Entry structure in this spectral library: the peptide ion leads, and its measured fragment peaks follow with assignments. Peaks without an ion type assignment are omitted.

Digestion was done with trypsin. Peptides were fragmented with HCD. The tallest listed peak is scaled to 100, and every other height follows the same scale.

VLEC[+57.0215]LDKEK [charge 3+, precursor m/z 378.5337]
BEGIN PEAKS
84.045: 20 "imm. E-H2O"
84.081: 51 "imm. K-NH3"
86.097: 100 "imm. L/I"
101.108: 2 "imm. K"
102.055: 13 "imm. E"
129.102: 44 "y1-H2O"
130.086: 15 "y1-NH3"
133.043: 5 "imm. C(cam)"
147.113: 14 "y1"
185.165: 7 "a2"
258.142: 4 "y2-H2O"
276.156: 3 "y2"
404.253: 3 "y3"
452.214: 2 "y7-H2O^2+"
519.282: 4 "y4"
632.361: 2 "y5"
792.385: 3 "y6"
END PEAKS
Confidence: secure, 99%

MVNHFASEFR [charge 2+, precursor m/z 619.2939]
BEGIN PEAKS
87.056: 9 "imm. N"
102.055: 7 "imm. E"
104.053: 35 "imm. M"
110.071: 100 "imm. H"
112.087: 10 "imm. R-NH3"
120.081: 43 "imm. F"
158.091: 13 "y1-NH3"
175.119: 43 "y1"
203.121: 52 "a2"
217.081: 6 "int. SE"
219.112: 5 "int. FA"
224.114: 15 "int. NH-CO"
231.115: 11 "b2"
252.109: 28 "int. NH"
257.139: 9 "int. HF-CO"
285.133: 6 "int. HF"
305.160: 14 "y2-NH3"
322.187: 38 "y2"
345.157: 4 "b3"
399.177: 4 "int. NHF"
447.215: 5 "y7^2+"
538.258: 9 "y4"
609.298: 32 "y5"
756.363: 36 "y6"
893.419: 7 "y7"
END PEAKS
Confidence: secure, 99%

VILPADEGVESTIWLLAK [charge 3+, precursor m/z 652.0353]
BEGIN PEAKS
141.102: 18 "int. PA-CO"
147.113: 25 "y1"
157.134: 4 "int. LA-CO"
159.092: 44 "imm. W"
169.097: 14 "int. PA"
183.150: 6 "int. LP-CO"
185.130: 6 "int. LA"
185.165: 100 "a2"
187.071: 7 "int. AD"
187.144: 10 "int. TI-CO"
189.087: 5 "int. ST"
197.129: 4 "int. TI-H2O"
199.180: 8 "int. IL-CO"
200.139: 8 "y2-H2O"
201.124: 13 "y2-NH3"
211.144: 6 "int. LP"
213.160: 87 "b2"
215.139: 6 "int. TI"
218.150: 40 "y2"
227.175: 8 "int. IL"
229.117: 8 "int. VE"
245.076: 8 "int. DE"
272.176: 19 "int. IW-CO"
284.124: 62 "int. PAD"
286.139: 6 "int. EGV"
300.171: 33 "int. IW"
302.098: 13 "int. DEG"
326.243: 8 "b3"
331.234: 33 "y3"
397.209: 8 "int. LPAD"
401.218: 6 "int. TIW"
413.252: 13 "int. IWL"
444.318: 21 "y4"
470.187: 21 "int. PADEG"
488.250: 7 "int. STIW"
569.255: 17 "int. PADEGV"
630.397: 33 "y5"
743.486: 10 "y6"
795.423: 8 "b8"
844.528: 6 "y7"
931.563: 11 "y8"
1060.596: 10 "y9"
END PEAKS
Confidence: secure, 99%

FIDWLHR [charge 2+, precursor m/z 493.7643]
BEGIN PEAKS
86.097: 100 "imm. L/I"
88.040: 4 "imm. D"
110.071: 18 "imm. H"
112.087: 3 "imm. R-NH3"
120.081: 83 "imm. F"
158.092: 5 "y1-NH3"
159.091: 6 "imm. W"
175.119: 27 "y1"
201.123: 5 "int. ID-CO"
229.117: 2 "int. ID"
233.164: 24 "a2"
261.159: 2 "b2"
274.119: 3 "int. DW-CO"
295.150: 4 "y2-NH3"
302.112: 2 "int. DW"
312.178: 5 "y2"
425.264: 4 "y3"
611.341: 12 "y4"
726.366: 14 "y5"
839.457: 2 "y6"
END PEAKS
Confidence: secure, 98%